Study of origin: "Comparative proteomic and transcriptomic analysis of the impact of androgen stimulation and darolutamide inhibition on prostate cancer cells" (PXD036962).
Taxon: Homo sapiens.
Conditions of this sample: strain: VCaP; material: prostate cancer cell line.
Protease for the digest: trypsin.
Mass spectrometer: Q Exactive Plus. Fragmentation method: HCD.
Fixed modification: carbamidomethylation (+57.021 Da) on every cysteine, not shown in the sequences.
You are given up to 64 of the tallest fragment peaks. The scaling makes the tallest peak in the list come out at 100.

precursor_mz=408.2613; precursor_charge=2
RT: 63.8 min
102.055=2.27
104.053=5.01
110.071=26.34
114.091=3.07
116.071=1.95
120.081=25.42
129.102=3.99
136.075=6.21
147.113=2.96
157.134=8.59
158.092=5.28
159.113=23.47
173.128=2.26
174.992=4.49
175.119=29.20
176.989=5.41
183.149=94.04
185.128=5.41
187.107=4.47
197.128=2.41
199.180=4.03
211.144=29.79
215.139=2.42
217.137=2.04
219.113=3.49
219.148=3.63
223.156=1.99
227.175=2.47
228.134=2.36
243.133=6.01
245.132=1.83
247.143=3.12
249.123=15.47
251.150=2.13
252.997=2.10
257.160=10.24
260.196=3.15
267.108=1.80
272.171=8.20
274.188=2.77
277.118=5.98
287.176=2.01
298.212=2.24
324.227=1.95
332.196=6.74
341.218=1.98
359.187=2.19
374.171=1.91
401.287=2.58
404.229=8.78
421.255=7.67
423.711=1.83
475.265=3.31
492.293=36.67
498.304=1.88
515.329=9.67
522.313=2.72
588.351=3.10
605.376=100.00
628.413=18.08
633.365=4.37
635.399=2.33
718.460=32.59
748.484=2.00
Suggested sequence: PIIAFVR
Conf.: secure
Modified residues: none
Intensity explained: 68%
Bond coverage: 6 of 6
Organism: Homo sapiens
Order not fixed by the main ion series: none
Identified fragments: 120.081 F immonium | 157.134 int(IA-CO) | 158.092 y1-NH3 | 175.119 y1 | 183.149 a2 | 185.128 int(IA) | 199.180 int(II-CO) | 211.144 b2 | 219.113 int(AF) | 219.148 int(FV-CO) | 227.175 int(II) | 247.143 int(FV) | 257.160 y2-NH3 | 274.188 y2 | 298.212 int(IIA) | 324.227 b3 | 332.196 int(IAF) | 404.229 y3-NH3 | 421.255 y3 | 475.265 y4-NH3 | 492.293 y4 | 588.351 y5-NH3 | 605.376 y5 | 718.460 y6